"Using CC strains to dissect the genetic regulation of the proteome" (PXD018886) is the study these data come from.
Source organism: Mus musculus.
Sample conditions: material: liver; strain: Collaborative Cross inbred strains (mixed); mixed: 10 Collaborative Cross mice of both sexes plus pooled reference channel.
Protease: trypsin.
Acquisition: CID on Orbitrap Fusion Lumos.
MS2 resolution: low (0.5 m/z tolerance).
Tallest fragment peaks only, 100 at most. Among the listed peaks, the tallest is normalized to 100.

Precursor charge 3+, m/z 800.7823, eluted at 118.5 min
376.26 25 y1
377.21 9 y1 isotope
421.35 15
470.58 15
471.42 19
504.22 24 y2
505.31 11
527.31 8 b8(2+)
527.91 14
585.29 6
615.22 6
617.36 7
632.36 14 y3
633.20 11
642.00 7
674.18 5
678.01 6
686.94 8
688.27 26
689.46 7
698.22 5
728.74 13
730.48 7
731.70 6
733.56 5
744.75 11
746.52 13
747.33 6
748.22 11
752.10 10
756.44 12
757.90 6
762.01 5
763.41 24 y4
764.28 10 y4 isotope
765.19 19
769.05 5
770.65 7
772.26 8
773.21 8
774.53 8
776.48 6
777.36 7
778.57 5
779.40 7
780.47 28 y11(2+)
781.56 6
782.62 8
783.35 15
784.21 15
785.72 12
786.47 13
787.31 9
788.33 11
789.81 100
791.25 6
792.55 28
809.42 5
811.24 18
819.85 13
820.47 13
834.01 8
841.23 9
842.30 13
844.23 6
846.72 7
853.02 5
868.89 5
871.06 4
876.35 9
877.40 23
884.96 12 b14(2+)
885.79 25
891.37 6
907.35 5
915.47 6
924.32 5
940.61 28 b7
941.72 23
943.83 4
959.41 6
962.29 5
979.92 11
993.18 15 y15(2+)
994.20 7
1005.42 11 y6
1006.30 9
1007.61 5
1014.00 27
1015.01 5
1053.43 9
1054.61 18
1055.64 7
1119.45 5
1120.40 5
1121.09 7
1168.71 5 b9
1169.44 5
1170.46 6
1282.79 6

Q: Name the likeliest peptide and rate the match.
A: (tmt)-GELAQLVIDLNNQMQQK(tmt) (confidence 0.99)